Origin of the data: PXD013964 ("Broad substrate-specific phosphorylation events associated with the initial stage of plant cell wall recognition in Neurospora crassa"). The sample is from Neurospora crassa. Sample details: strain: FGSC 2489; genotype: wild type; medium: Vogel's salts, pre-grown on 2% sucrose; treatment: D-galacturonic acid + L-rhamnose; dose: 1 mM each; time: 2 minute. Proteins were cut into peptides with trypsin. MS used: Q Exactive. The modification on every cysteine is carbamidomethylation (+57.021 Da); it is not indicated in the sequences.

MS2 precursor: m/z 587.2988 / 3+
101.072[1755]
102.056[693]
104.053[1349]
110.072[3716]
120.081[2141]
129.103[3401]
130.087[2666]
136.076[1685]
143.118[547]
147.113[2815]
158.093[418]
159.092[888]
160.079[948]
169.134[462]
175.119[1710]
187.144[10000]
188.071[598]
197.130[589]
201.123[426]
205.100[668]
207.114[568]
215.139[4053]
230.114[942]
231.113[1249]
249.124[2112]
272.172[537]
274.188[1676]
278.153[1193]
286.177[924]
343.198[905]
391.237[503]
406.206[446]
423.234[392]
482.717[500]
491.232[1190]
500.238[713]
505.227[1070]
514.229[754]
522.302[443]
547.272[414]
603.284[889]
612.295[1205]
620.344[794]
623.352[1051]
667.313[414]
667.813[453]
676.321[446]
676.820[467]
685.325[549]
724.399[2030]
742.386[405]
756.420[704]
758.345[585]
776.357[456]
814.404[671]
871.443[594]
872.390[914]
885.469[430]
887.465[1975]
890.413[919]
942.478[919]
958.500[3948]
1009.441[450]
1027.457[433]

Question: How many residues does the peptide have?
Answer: Residues: 14.

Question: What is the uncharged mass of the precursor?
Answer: 1758.875 Da = 3 × (m/z − 1.00728).

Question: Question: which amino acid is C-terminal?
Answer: That is lysine (K).

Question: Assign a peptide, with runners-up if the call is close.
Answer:
#1 EFLDRDNHLTQLMK (confidence 0.99)

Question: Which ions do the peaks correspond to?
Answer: 110.07 [H immonium]; 129.10 [y1-18]; 147.11 [y1]; 130.09 [y1-17]; 120.08 [F immonium]; 249.12 [a2]; 101.07 [Q immonium]; 104.05 [M immonium]; 612.30 [b10-18^2]; 278.15 [y2]; 505.23 [b4]; 872.39 [b7-18]; 343.20 [LTQ internal]; 620.34 [y5]; 514.23 [b8^2]; 102.06 [a1]; 758.35 [b6-18]; 685.33 [b11^2]; 391.24 [y3]; 676.82 [b11-17^2]; 776.36 [b6]; 1009.44 [b8-18]; 676.32 [b11-18^2]; 1027.46 [b8]; 742.39 [y12^2]

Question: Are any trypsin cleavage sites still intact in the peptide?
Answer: No cut occurred after R5, so the count is 1.

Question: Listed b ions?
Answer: b4, b6, b8 and b11.